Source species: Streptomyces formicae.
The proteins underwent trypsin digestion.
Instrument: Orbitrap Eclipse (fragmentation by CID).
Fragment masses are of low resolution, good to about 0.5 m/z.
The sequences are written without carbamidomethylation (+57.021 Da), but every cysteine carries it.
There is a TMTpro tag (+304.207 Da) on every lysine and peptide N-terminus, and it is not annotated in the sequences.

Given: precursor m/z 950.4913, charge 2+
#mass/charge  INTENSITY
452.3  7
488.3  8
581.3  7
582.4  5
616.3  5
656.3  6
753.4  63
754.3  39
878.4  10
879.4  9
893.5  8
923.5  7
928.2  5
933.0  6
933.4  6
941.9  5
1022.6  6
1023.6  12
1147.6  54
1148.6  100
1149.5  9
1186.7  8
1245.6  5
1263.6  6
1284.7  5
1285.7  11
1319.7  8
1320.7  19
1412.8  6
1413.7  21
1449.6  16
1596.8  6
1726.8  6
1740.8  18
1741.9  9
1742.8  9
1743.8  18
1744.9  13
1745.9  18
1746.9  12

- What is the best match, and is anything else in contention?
  FEGDGLVYVQPSER
Estimated confidence: 99%

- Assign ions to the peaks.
  y4 488.3
y5 616.3
y7 878.4
y10 1147.6
y12 1319.7
b1 452.3
b2 581.3
b4 753.4
b6 923.5
b7 1022.6
b9 1284.7
b10 1412.8
b12 1596.8
y11-NH3 1245.6
b4 M+1 754.3

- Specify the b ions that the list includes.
  b1, b2, b4, b6, b7, b9, b10 and b12.

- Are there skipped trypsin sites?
  None.

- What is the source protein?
  AIM24 family protein (J4032_07375, A0ABY3WYL9), residues 190 to 203; the same sequence is also encoded elsewhere (other genes: 1).